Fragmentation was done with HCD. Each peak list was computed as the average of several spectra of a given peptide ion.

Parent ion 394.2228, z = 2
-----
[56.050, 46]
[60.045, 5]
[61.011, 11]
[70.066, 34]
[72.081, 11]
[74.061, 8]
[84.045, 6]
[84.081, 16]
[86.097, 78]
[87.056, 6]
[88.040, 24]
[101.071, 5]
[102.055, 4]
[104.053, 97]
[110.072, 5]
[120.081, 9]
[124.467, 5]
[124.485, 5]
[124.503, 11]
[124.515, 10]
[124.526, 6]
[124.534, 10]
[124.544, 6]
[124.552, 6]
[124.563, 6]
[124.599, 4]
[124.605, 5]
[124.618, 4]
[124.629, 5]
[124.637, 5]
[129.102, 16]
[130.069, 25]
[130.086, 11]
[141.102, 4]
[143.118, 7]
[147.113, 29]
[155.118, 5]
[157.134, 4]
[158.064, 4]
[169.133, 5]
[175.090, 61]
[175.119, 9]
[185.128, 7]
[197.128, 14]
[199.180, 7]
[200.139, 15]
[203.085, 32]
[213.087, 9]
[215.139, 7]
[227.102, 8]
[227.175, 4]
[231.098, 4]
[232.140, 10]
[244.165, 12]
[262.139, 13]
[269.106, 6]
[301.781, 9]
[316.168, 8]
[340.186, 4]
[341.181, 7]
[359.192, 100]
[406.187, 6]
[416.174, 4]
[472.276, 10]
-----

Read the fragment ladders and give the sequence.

Neutral precursor mass: 786.431 Da, from m/z 394.2228 at charge 2+.

For the y series, read from the C-terminus and start from water plus a proton (19.018):
y1 147.113: +128.095 = K
y2 262.139: +115.026 = D
y3 359.192: +97.053 = P
y4 472.276: +113.084 = L/I
Step from the final y ion to the whole peptide (MH+): 315.16 = an unread stretch

From the N-terminus, the b series, with one proton (1.007) as its origin:
b2 203.085: +202.078 = possibly A + M, or C + V, or D + S, or T + T
b3 316.168: +113.083 = L/I

Combined: <gap 202.078>LLPDK. These steps give only the mass of each gap. Read L as L or I.

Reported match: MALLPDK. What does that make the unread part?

MA weighs 202.078, for the gap of 202.078.
Whole peptide: calculated 786.431 Da, measured 786.431.

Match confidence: firm
Annotated peaks:
147.113,y1
262.139,y2
359.192,y3
472.276,y4
203.085,b2
316.168,b3
129.102,y1-H2O
130.086,y1-NH3
341.181,y3-H2O
175.090,a2
157.134,internal AL-CO
185.128,internal AL
199.180,internal LL-CO
213.087,internal PD
227.175,internal LL
70.066,imm(P)
84.081,imm(K-NH3)
86.097,imm(L/I)
88.040,imm(D)
104.053,imm(M)